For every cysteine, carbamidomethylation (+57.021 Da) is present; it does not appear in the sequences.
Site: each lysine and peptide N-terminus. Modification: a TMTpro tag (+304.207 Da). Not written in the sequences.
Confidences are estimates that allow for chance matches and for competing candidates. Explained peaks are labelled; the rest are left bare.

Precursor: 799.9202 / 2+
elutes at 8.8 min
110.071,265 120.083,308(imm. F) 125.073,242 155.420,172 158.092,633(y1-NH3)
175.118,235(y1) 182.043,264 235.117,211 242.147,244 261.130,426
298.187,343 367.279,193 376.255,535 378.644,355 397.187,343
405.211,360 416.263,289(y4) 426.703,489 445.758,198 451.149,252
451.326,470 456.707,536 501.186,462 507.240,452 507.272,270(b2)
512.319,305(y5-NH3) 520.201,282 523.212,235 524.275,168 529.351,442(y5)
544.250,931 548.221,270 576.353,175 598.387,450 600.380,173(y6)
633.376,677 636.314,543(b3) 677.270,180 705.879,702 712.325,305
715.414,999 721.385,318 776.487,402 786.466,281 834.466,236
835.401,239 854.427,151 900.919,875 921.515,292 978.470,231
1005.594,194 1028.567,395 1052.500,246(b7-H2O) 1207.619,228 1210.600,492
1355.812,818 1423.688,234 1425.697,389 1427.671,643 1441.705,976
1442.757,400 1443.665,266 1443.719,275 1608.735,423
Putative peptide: SDEFSEAIGALR - secure, 99%
Modifications: only the fixed ones
Elemental formula: C63[13C]7H112N16[15N]2O24
Theoretical neutral mass: 1597.8272 Da
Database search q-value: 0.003
From protein: EH domain-containing protein 2 (EHD2, Q9NZN4)
Observed mass: 1597.826 Da
Order not fixed by the main ion series: S1-D2, F4-E6, G9-L11

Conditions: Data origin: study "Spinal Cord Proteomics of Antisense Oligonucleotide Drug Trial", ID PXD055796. The sample comes from Homo sapiens. Conditions of this sample: run type: fraction series; material: spinal cord tissue; extract: high-pH reversed-phase peptide fraction; fraction: 58. The peptides come from proteins digested with trypsin. Tandem mass spectra were obtained on Orbitrap Astral by means of HCD fragmentation.